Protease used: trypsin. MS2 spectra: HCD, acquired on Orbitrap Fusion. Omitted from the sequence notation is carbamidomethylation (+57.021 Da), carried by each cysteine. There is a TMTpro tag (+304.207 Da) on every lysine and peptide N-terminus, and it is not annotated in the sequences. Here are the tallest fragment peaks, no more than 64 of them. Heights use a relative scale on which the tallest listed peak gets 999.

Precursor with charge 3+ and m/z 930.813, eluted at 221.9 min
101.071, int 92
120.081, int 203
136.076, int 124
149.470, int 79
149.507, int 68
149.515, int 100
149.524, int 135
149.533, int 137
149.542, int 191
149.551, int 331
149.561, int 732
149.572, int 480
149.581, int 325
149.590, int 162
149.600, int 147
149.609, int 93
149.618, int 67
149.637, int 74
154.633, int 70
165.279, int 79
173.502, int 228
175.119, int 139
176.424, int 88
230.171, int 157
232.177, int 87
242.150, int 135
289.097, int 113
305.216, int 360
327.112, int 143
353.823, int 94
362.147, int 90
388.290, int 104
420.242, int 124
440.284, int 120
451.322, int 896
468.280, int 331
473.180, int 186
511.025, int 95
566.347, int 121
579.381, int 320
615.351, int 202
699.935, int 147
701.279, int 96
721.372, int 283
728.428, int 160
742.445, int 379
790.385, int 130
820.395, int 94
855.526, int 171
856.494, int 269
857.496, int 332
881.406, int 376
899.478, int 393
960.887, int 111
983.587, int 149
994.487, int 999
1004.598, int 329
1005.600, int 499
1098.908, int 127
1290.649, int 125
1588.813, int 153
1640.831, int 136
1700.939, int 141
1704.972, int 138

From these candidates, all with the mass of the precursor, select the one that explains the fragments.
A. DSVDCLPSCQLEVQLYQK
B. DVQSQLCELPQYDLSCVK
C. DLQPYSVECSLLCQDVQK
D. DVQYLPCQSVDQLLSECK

The peptide is DSVDCLPSCQLEVQLYQK (A). Match counts for b and y ions: 9 for A, 2 for B, 3 for C and 2 for D.

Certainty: 0.99
Interpreted peaks: 994.487: b6 | 451.322: y1 | 742.445: y3 | 881.406: b5 | 305.216: intact tag | 579.381: y2 | 721.372: b4 | 473.180: int(PSCQ) | 855.526: y4 | 983.587: y5 | 136.076: Y immonium | 420.242: b1 | 101.071: Q immonium